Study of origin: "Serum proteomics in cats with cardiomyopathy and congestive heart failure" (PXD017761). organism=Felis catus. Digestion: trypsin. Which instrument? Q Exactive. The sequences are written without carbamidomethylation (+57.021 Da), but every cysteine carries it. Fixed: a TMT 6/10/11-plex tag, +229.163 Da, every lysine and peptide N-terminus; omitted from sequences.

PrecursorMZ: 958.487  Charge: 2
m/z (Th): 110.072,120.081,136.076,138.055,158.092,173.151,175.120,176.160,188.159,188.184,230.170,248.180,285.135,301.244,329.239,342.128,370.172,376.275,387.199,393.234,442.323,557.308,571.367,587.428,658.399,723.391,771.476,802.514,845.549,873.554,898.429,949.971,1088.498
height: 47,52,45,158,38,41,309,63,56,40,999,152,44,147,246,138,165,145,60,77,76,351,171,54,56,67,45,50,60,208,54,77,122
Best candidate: VLESLSCPEDVAPDR
Match confidence: firm
Molecular formula: C78[13C]4H135N20[15N]O29S | Explained intensity: 66% | Backbone bonds with an ion: 9 of 14 | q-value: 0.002 | Source protein: Hexose-6-phosphate dehydrogenase/glucose 1-dehydrogenase (H6PD, A0ABI8AH70) | Protein positions: 248-262 | Observed mass: 1914.959 Da | Order not shown by the fragments: S6-C7, P8-D10, V11-A12, P13-D14
Ions assigned: 230.170 -> whole tag | 557.308 -> y5 | 175.120 -> y1 | 329.239 -> b1 | 571.367 -> b3 | 370.172 -> y3-NH3 | 301.244 -> a1 | 342.128 -> internal PED | 949.971 -> parent-NH3²⁺ | 442.323 -> b2 | 387.199 -> y3 | 658.399 -> b4 | 898.429 -> y8 | 771.476 -> b5 | 158.092 -> y1-NH3